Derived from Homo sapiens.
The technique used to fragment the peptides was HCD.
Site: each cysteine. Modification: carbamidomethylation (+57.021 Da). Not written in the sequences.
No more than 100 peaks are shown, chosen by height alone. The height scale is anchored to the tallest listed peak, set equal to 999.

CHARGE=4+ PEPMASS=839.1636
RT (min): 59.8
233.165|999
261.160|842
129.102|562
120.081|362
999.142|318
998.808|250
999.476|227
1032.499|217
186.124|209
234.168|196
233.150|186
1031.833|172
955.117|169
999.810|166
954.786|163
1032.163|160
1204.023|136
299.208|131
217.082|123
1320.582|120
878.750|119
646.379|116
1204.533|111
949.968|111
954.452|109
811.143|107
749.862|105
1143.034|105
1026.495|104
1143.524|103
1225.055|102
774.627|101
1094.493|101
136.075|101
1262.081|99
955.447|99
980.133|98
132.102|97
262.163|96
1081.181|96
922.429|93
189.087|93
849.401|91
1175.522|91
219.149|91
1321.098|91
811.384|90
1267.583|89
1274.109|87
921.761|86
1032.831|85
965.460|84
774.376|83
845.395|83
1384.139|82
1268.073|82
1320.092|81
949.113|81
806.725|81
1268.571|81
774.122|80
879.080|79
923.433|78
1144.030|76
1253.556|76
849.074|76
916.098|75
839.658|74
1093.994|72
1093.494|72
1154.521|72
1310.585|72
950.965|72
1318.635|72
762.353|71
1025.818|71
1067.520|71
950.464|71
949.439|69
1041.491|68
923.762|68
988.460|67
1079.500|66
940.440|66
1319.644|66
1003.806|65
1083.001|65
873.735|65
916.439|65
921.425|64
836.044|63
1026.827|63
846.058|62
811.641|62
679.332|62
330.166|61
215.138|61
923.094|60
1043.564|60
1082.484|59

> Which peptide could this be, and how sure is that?
LFVGGIKEDTEEHHLRDYFEEYGKIDTI - 0.99

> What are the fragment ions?
233.165 a(2), 261.160 b(2), 120.081 F immonium, 999.142 y(25)+++ iso1, 998.808 y(25)+++, 999.476 y(25)+++ iso2, 1032.499 y(26)+++ iso2, 186.124 int. GK, 234.168 a(2) iso1, 233.150 y(2), 1031.833 y(26)+++, 999.810 y(25)+++ iso3, 1032.163 y(26)+++ iso1, 299.208 int. GIK, 217.082 int. DT, 646.379 y(6), 949.968 y(15)++, 774.627 y(26)++++ iso2, 136.075 Y immonium, 132.102 y(1), 262.163 b(2) iso1, 922.429 b(23)+++, 189.087 int. DT-CO, 849.401 b(21)+++ iso1, 1032.831 y(26)+++ iso3, 774.376 y(26)++++ iso1, 1384.139 y(22)++, 1320.092 y(21)++, 774.122 y(26)++++, 849.074 b(21)+++, 950.965 y(15)++ iso2, 1318.635 b(12), 1067.520 y(9), 950.464 y(15)++ iso1, 1319.644 b(12) iso1, 1083.001 y(17)++, 679.332 y(16)+++, 330.166 y(3)-H2O, 215.138 y(2)-H2O